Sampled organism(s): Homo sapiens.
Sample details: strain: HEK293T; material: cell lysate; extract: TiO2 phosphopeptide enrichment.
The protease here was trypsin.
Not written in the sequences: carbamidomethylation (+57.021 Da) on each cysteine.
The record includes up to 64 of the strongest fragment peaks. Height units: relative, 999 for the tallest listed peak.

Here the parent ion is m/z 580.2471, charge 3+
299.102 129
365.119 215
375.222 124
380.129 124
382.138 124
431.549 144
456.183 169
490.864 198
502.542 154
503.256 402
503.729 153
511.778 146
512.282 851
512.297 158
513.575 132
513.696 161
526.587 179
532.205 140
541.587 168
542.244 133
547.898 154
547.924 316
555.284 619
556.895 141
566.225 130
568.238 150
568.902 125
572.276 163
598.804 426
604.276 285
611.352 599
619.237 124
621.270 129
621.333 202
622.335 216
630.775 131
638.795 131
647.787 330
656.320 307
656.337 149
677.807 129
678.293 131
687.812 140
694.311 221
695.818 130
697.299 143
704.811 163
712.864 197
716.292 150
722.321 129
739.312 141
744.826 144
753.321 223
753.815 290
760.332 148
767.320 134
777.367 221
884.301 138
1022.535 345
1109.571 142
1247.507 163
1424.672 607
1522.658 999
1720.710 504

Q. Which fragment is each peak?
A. [(375.222, "y3"), (512.282, "y4"), (611.352, "y5"), (503.729, "y8^2"), (604.276, "y10^2"), (647.787, "y11^2"), (704.811, "y12^2"), (1522.658, "y13"), (532.205, "b5"), (619.237, "b6"), (1022.535, "y9-H3PO4"), (1109.571, "y10-H3PO4"), (555.284, "y10-H3PO4^2"), (598.804, "y11-H3PO4^2"), (1424.672, "y13-H3PO4"), (753.321, "y13-NH3^2"), (777.367, "y14-H3PO4^2")]

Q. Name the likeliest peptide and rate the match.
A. SENNSSNS[Phospho]DIVHVEK
Assignment confidence: highly likely
Lower-ranked matches: SENNSS[Phospho]NSDIVHVEK (less likely)
The peaks do not settle the modification site.

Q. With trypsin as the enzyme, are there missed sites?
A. Missed sites: 0.

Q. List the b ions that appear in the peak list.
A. b5 and b6.